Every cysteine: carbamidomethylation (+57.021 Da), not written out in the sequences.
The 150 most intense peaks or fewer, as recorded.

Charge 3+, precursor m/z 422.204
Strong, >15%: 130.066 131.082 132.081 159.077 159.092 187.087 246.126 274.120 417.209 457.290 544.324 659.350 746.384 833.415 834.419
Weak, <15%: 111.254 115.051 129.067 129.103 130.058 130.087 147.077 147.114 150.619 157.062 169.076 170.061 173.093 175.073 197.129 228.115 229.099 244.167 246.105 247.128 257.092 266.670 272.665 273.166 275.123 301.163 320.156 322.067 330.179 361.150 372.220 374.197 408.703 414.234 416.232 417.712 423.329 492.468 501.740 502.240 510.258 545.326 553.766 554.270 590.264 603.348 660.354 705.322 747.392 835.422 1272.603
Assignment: SASWSSDSGRPK
Probability correct: 99%
Modified residues: none; Formula: C52H81N17O20; Calculated monoisotopic mass: 1263.5844 Da; Backbone bonds with an ion: 8 of 11; Protein: Alpha-protein kinase 1 (ALPK1, Q96QP1); Residues: 719-730; Organism: Homo sapiens; Order taken from the database: S1-A2, S3-W4, G9-R10
Peak assignments: 131.082: a2, 833.415: y8, 246.126: internal-SW-CO, 544.324: y5, 159.077: b2, 274.120: internal-SW, 659.350: y6, 834.419: y8 M+1, 746.384: y7, 159.092: immonium W, 457.290: y4, 417.209: y8 2+, 417.712: y8 2+ M+1, 247.128: internal-SW-CO M+1, 272.665: y5 2+, 545.326: y5 M+1, 747.392: y7 M+1, 275.123: internal-SW M+1, 553.766: y10 2+, 244.167: y2, 501.740: y9-NH3 2+, 660.354: y6 M+1, 129.103: y1-H2O, 835.422: y8 M+2, 147.077: internal-SS-CO, 554.270: y10 2+ M+1, 147.114: y1, 175.073: internal-SS, 502.240: y9-NH3 2+ M+1, 301.163: internal-SGR, 361.150: internal-SWS, 157.062: internal-SS-H2O, 330.179: y6 2+, 130.087: y1-NH3

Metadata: The specimen is from Homo sapiens. Cleavage enzyme: trypsin. The fragmentation method was HCD.